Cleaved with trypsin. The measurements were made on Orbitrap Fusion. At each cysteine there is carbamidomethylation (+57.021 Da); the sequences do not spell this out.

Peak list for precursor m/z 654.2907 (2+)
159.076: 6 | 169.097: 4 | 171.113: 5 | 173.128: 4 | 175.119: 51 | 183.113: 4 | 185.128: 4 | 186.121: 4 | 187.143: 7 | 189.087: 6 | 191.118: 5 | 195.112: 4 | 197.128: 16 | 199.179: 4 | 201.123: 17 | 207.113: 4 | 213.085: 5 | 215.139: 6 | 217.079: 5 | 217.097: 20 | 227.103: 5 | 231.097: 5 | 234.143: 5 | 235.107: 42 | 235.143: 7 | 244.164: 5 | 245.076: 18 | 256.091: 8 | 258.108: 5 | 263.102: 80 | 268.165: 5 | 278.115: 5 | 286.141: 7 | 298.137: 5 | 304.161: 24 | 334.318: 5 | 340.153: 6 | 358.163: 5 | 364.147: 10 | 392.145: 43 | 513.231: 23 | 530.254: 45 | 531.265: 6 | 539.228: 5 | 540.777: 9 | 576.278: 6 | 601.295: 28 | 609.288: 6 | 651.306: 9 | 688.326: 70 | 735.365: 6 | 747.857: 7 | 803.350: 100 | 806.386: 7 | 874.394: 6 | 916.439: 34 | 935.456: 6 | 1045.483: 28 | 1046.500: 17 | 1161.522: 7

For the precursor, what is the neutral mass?
Result 1306.567 Da; calc: (m/z − 1.00728) × 2.

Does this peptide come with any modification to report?
None to report.

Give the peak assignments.
159.076 internal-SA; 169.097 internal-AP; 175.119 y1; 227.103 internal-PE; 235.107 a2; 245.076 internal-DE; 263.102 b2; 298.137 internal-APE; 304.161 y2; 358.163 internal-DEI; 364.147 a3; 392.145 b3; 513.231 y4-17; 530.254 y4; 601.295 y5; 688.326 y6; 803.350 y7; 916.439 y8; 1045.483 y9

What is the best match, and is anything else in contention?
{"FDEIDSAPEER": 0.99}

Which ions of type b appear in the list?
b2 and b3.

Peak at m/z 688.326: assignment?
The signal at m/z 688.326 corresponds to y6, namely the last 6 residues (SAPEER), charge 1+.